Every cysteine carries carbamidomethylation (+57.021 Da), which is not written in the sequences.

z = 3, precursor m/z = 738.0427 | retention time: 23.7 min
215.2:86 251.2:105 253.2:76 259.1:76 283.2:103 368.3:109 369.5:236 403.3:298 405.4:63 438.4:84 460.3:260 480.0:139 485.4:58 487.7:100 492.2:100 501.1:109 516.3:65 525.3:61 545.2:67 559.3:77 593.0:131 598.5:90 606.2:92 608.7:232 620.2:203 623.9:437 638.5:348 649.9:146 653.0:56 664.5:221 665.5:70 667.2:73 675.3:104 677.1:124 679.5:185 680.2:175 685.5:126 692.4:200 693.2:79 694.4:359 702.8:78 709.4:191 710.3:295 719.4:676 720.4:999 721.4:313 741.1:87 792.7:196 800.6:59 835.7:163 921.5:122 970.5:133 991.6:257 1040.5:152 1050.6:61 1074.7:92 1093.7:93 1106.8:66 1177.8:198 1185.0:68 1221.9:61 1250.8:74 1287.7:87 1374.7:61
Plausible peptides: none found

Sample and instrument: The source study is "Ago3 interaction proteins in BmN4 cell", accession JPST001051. Source organism: Bombyx mori. Recorded for this sample: strain: BmN4; material: cell lysate; extract: anti-Ago3 immunoprecipitate. The digestion used trypsin. Mass spectrometer LTQ Orbitrap Velos, fragmentation CID. Expect fragment mass errors of up to 0.5 m/z.